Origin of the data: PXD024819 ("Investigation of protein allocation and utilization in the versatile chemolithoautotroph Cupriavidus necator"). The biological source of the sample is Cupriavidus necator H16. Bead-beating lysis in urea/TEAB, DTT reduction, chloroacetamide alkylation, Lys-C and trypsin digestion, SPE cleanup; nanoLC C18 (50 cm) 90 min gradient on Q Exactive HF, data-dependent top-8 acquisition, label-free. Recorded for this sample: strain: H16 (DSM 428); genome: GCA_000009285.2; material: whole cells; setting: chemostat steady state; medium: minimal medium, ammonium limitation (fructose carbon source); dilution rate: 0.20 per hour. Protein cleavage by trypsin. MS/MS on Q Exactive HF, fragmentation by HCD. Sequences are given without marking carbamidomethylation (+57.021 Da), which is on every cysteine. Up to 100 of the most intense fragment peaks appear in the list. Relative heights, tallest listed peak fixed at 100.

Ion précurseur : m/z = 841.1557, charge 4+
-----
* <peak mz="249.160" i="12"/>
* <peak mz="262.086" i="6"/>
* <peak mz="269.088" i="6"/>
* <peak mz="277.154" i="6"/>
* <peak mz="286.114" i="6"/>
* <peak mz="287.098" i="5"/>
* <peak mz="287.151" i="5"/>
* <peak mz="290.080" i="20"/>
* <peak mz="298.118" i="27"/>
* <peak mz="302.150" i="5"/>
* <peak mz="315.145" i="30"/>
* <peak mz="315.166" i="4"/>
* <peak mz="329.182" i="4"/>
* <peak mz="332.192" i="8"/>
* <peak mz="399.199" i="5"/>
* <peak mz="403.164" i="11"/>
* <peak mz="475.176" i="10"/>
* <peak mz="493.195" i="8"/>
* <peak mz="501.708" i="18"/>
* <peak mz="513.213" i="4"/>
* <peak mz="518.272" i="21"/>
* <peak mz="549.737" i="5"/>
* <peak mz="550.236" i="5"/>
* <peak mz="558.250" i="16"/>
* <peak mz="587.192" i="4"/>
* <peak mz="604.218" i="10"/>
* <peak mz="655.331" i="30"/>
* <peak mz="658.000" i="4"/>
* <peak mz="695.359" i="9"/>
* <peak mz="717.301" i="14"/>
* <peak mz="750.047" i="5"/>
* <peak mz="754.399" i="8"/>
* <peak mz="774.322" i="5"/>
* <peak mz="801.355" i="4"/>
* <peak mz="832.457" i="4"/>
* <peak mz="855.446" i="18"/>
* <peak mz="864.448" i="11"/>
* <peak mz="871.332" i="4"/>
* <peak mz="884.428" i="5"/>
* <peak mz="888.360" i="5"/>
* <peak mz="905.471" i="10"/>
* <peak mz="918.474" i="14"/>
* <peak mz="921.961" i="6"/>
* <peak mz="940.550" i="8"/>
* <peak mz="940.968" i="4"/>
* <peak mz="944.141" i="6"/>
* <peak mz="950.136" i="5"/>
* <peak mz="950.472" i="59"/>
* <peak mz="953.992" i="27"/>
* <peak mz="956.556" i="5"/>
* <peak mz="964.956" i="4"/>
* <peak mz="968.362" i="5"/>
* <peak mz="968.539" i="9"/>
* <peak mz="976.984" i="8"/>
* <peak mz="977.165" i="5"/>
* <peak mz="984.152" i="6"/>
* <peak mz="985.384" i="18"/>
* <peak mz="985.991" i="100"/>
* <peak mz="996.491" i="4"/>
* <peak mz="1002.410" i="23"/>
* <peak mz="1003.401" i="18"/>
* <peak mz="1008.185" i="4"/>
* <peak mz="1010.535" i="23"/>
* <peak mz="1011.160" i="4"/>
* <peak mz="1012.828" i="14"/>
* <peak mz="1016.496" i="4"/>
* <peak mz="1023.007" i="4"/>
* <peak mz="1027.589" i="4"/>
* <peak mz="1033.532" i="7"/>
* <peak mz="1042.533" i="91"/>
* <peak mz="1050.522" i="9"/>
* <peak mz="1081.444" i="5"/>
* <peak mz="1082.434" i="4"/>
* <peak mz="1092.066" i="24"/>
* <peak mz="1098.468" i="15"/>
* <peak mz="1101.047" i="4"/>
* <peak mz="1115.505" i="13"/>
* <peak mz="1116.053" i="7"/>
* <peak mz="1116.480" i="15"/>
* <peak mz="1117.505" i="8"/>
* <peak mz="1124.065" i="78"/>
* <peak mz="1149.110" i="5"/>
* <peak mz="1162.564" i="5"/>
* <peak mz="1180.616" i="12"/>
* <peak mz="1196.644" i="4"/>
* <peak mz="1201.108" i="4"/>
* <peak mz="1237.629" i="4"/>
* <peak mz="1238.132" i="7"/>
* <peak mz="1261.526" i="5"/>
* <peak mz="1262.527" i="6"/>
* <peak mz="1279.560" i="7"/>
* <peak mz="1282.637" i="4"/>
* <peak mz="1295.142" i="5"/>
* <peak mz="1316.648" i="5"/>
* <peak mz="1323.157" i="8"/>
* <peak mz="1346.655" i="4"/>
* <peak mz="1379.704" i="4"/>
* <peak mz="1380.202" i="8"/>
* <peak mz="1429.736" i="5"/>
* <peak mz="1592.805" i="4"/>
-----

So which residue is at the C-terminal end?
K = lysine.

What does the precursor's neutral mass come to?
3360.594 Da, i.e. (m/z − 1.00728) × 4.

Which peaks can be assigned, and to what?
{"332.192": "y3 +QGK", "518.272": "y4 +W", "655.331": "y5 +H", "754.399": "y6 +V", "855.446": "y7 +T", "968.539": "y8 +L", "1196.644": "y10 +EV", "864.448": "y14^2", "921.961": "y15^2 +D", "950.472": "y16^2 +G", "985.991": "y17^2 +A", "1042.533": "y18^2 +I", "695.359": "y18^3", "1124.065": "y19^2 +Y", "1180.616": "y20^2 +L", "1237.629": "y21^2 +N", "1323.157": "y23^2 +GN", "1379.704": "y24^2 +L", "1016.496": "y26^3 +CE", "315.145": "b2 +WQ", "475.176": "b3 +C", "604.218": "b4 +E", "717.301": "b5 +L", "774.322": "b6 +G", "888.360": "b7 +N", "1002.410": "b8 +N", "315.166": "y3-NH3", "918.474": "y16-CH4SO^2", "953.992": "y17-CH4SO^2", "976.984": "y17-H2O^2", "1010.535": "y18-CH4SO^2", "1033.532": "y18-H2O^2", "1092.066": "y19-CH4SO^2", "298.118": "b2-NH3", "587.192": "b4-NH3", "871.332": "b7-NH3", "985.384": "b8-NH3", "1098.468": "b9-NH3", "1261.526": "b10-NH3", "287.151": "a2", "249.160": "int LY-CO", "262.086": "int CE-CO", "277.154": "int LY", "286.114": "int GNN", "290.080": "int CE", "399.199": "int LGNN", "403.164": "int CEL", "1238.132": "y21^2 13C", "1262.527": "b10-NH3 13C", "1380.202": "y24^2 13C"}

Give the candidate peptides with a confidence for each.
WQCELGNNLYIAGDM[Oxidation]LRDEVLTVHWQGK
Confidence: 99%